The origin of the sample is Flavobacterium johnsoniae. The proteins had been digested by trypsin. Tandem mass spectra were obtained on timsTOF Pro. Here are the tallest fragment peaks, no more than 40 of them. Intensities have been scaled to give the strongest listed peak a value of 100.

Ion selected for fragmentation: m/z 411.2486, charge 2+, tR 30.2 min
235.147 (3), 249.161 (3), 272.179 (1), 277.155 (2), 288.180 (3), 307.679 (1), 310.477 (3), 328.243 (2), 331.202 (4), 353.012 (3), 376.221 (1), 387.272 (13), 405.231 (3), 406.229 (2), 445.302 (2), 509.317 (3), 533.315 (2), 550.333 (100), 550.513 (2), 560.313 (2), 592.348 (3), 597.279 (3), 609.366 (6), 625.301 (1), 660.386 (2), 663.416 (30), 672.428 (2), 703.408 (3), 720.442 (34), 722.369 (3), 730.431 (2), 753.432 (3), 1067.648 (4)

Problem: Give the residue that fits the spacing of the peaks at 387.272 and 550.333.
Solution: The two peaks differ by 163.061; this matches tyrosine (Y), residue mass 163.063.

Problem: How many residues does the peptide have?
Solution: A total of 7 residues.

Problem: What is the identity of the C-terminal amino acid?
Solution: Residue: arginine (R).

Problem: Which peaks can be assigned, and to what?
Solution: 249.161: int. IY-CO; 277.155: int. IY; 376.221: int. IYV; 387.272: y3; 533.315: y4-NH3; 550.333: y4; 663.416: y5; 703.408: y6-NH3; 720.442: y6

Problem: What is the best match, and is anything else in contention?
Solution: TGIYVLR
Probability correct: 99%
Other possibilities: nothing close

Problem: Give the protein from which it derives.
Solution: Flavonol synthase (BKM63_18110, A0A1J7CGV8), residues 143 to 149 (not unique: other genes encoding it, 1).